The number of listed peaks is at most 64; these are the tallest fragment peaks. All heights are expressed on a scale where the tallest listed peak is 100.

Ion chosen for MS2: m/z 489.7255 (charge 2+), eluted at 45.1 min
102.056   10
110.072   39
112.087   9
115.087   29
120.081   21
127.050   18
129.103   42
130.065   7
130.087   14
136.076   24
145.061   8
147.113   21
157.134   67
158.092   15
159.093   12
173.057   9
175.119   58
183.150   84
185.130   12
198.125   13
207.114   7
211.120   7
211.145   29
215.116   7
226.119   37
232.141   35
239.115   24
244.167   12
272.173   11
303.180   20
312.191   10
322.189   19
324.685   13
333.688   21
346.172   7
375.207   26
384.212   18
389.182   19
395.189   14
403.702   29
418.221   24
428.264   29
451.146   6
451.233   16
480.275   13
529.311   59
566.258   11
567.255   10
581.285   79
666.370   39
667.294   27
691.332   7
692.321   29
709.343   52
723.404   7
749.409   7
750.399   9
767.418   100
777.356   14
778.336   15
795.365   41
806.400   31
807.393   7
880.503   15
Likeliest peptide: GDPQYWGR
How sure: 99%
Monoisotopic mass: 977.4355 Da
Bond coverage: 6 of 7
Protein match: Sulfatase N-terminal domain-containing protein (A0A8R2LZL2)
Position in protein: 529-536
Species: Bombyx mori
Observed mass: 977.436 Da
Fragment ions: 175.119 = y_1+ +R, 232.141 = y_2+ +G, 418.221 = y_3+ +W, 581.285 = y_4+ +Y, 709.343 = y_5+ +Q, 806.400 = y_6+ +P, 403.702 = y_6++, 173.057 = b_2+ +GD, 158.092 = y_1-NH3+, 215.116 = y_2-NH3+, 692.321 = y_5-NH3+, 395.189 = y_6-NH3++, 145.061 = a_2+, 389.182 = PQY internal, 112.087 = imm R-NH3, 136.076 = imm Y, 159.093 = imm W

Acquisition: Sample species: Bombyx mori. Conditions of this sample: material: whole animal; time: pupa, day 3 post-pupation; stage: pupa. The proteins had been digested by trypsin. Instrument and fragmentation method: Orbitrap Exploris 480, HCD.